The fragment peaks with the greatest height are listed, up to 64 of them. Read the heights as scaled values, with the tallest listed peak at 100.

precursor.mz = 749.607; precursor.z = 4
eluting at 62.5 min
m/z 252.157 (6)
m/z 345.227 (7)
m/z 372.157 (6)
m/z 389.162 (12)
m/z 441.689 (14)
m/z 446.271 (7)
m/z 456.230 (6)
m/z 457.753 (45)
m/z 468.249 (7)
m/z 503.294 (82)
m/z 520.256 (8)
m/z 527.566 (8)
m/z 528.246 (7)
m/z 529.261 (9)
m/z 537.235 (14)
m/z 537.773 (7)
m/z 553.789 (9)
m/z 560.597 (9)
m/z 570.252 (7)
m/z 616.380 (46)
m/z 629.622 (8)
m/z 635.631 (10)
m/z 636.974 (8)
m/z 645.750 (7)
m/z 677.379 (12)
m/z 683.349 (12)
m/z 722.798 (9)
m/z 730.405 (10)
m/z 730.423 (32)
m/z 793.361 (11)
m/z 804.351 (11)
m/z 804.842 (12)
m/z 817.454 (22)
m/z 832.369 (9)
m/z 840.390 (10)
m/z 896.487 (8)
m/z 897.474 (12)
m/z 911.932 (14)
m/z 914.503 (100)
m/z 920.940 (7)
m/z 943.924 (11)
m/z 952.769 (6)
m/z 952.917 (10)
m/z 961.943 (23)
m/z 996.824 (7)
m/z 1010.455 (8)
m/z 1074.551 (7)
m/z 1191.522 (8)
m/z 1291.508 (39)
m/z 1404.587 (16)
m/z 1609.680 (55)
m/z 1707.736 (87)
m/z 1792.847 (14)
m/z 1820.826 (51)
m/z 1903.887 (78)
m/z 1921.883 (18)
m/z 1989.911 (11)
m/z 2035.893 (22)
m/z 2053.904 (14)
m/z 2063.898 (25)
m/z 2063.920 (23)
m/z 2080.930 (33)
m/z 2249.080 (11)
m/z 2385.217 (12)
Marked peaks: [(345.227, "y3"), (389.162, "b3"), (446.271, "y4"), (457.753, "y9²⁺"), (503.294, "y5"), (529.261, "y10-NH3²⁺"), (537.773, "y10²⁺"), (616.380, "y6"), (722.798, "b12-NH3²⁺"), (730.423, "y7"), (804.842, "b13²⁺"), (817.454, "y8"), (896.487, "y9-H2O"), (897.474, "y9-NH3"), (914.503, "y9"), (952.917, "b16-NH3²⁺"), (1074.551, "y10"), (1291.508, "b10"), (1404.587, "b11"), (1707.736, "b14"), (1792.847, "a15"), (1820.826, "b15"), (1903.887, "b16-H2O"), (1921.883, "b16"), (2063.898, "b17-H2O")]
Proposed peptides:
* HNHGFMWN[Deamidated]EHLGFVLTC[Carbamidomethyl]PSNLGTGLR, 65%
* HN[Deamidated]HGFMWNEHLGFVLTC[Carbamidomethyl]PSNLGTGLR, 20%
The site of the modification is ambiguous.

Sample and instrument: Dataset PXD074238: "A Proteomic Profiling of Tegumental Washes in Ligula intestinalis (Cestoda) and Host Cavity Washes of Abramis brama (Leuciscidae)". Sample details: extract: PBS wash with protease inhibitors. Enzymatic digestion was performed using trypsin. Acquisition was done on timsTOF Pro.